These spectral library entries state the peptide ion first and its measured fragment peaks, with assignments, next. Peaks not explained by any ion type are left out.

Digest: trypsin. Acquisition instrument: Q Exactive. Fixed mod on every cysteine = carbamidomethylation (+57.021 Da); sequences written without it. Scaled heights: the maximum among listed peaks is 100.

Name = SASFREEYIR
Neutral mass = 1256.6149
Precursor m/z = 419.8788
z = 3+
# mz  Rel. Int.  ion
102.0557  5.0  Imm-E
112.0873  5.1  Imm-R-NH3
120.0807  21.3  Imm-F
131.0816  86.5  a2
136.0757  17.5  Imm-Y
158.0928  9.2  y1-NH3
159.0767  31.8  b2
175.1189  51.8  y1
288.2029  5.3  y2
433.2296  2.6  y6 2+
451.2669  5.2  y3
506.7649  13.7  y7 2+
550.2794  100.0  y8 2+
585.8004  13.0  y9 2+
586.3020  15.3  y9 2+ isotope
848.4235  3.9  y6-NH3
//
Conf.: very high